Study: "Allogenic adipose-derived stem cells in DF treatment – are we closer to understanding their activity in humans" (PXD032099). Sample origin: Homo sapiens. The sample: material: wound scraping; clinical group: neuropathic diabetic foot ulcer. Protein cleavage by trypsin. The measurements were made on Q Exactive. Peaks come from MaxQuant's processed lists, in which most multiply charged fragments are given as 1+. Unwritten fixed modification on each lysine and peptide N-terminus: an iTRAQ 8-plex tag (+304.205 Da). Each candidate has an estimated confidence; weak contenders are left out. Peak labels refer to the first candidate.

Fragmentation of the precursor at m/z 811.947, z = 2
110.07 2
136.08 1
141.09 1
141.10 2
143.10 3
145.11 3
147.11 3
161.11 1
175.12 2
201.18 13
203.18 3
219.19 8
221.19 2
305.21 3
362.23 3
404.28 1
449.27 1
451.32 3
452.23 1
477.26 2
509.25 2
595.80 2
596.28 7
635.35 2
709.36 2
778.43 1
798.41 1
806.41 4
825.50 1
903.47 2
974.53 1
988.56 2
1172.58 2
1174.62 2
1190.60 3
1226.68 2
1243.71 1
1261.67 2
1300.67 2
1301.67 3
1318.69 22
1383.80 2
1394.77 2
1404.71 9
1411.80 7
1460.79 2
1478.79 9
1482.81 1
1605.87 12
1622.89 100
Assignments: 451.32 y(1), 825.50 y(4), 988.56 y(5), 1174.62 y(6), 1261.67 y(7), 362.23 b(1), 449.27 b(2), 635.35 b(3), 798.41 b(4), 1172.58 b(7), 1622.89 precursor, 136.08 Y immonium, 305.21 whole tag
Proposed peptide: GSWYSMRK
ID confidence: probable, 90%
Not ruled out: -
Calculated mass: 1621.8860 Da | Share of listed intensity explained: 46% | Bonds covered: 5 of 7 | Species: Homo sapiens